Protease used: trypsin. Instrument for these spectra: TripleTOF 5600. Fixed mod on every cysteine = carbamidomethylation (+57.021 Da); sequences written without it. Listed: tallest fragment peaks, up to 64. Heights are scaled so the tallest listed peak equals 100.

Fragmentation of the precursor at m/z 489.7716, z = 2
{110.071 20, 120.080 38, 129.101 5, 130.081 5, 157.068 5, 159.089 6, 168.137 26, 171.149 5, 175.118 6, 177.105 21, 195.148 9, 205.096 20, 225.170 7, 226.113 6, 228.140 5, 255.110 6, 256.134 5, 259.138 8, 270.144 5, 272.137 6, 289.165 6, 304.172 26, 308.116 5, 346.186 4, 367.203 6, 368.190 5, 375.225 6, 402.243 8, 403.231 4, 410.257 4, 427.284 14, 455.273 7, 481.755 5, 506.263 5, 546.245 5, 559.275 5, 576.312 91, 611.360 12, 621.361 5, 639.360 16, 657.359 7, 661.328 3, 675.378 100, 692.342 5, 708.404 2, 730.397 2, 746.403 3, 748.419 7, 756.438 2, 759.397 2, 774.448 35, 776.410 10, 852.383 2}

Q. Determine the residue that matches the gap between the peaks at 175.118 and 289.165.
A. Observed 114.047, residue mass 114.043, matched to asparagine (N).

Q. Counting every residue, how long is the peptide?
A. 9 residues in total.

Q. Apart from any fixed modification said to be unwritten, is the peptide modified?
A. No, there is none to report.

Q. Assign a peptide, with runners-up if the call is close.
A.
1. GFVVSSLNR [almost certain]

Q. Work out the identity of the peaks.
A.
y6	675.378
y5	576.312
F immonium	120.080
y7	774.448
a2	177.105
b2	205.096
y3	402.243
y6-H2O	657.359
y2	289.165
y2-NH3	272.137
y1	175.118
y5-NH3	559.275
b4	403.231
y7-H2O	756.438

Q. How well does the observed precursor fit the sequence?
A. The theoretical value, m/z 489.7720, yields a relative error of -0.8 ppm.

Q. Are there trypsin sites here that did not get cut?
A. Count: 0.